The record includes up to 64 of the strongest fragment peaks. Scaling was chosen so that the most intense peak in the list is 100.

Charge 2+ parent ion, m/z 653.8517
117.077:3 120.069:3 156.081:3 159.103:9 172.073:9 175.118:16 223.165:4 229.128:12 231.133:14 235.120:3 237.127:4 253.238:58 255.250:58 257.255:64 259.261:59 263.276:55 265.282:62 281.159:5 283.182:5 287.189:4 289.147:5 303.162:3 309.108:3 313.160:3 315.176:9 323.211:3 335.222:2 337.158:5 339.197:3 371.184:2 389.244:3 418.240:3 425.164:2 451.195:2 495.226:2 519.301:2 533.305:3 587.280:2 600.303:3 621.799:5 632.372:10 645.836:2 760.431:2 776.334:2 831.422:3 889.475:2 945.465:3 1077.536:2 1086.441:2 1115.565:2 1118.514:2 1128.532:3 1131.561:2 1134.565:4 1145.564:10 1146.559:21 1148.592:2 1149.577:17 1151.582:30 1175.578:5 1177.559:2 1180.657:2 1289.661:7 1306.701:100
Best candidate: (tmtpro)-GNGVQEGSVR (strong, 90%)
Formula: C47[13C]7H92N16[15N]2O19
Calculated monoisotopic mass: 1305.6962 Da
Precursor mass error: -5.6 ppm
Intensity explained: 19%
Bonds covered: 7 of 9
Residues whose order the peaks leave open: G7-V9
Explained peaks: 175.118 y1, 418.240 y4, 831.422 y8, 945.465 y9, 533.305 b3, 632.372 b4, 760.431 b5, 889.475 b6, 1115.565 b9-NH3, 1306.701 precursor

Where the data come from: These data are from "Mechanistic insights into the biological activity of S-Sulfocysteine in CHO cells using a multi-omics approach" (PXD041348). The sample comes from Cricetulus griseus. The sample: run type: fraction series; strain: CHO-K1 GS; material: cells; extract: tryptic peptides, high pH reversed-phase fraction; fraction: fraction 1. The enzyme used for digestion was trypsin. Run on timsTOF Pro.